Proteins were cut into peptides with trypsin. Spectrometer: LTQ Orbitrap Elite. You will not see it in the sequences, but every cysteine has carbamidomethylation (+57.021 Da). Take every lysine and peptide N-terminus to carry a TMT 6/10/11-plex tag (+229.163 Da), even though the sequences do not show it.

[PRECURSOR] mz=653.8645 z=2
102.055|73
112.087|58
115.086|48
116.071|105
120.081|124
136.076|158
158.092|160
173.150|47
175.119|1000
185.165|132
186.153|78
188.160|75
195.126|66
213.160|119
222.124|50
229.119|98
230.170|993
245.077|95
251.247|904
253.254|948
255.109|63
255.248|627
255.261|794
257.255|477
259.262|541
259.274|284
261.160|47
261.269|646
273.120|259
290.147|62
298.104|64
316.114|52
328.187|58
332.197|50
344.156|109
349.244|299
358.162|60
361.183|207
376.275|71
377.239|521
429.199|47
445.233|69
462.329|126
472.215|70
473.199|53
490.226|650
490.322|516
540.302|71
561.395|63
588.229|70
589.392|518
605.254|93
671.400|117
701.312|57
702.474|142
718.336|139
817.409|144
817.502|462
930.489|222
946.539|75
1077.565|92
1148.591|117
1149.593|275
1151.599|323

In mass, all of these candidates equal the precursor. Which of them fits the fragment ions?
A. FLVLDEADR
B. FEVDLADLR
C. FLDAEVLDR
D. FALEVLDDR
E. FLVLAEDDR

A.

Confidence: 0.99
Annotation: {"y1": 175.119, "y2": 290.147, "y3": 361.183, "y4": 490.226, "y5": 605.254, "y6": 718.336, "y7": 817.409, "y8": 930.489, "b1": 377.239, "b2": 490.322, "b3": 589.392, "b4": 702.474, "b5": 817.502, "b6": 946.539, "y1-NH3": 158.092, "y2-NH3": 273.120, "y3-NH3": 344.156, "y4-H2O": 472.215, "y4-NH3": 473.199, "y5-NH3": 588.229, "y6-NH3": 701.312, "a1": 349.244, "a2": 462.329, "a3": 561.395, "internal-LV-CO": 185.165, "internal-LV": 213.160, "internal-LD": 229.119, "internal-DE": 245.077, "internal-DEA-H2O": 298.104, "internal-DEA": 316.114, "internal-VLD": 328.187, "internal-LDE": 358.162, "internal-LDEA": 429.199, "Imm-E": 102.055, "Imm-R-NH3": 112.087, "Imm-F": 120.081, "cleaved tag": 230.170}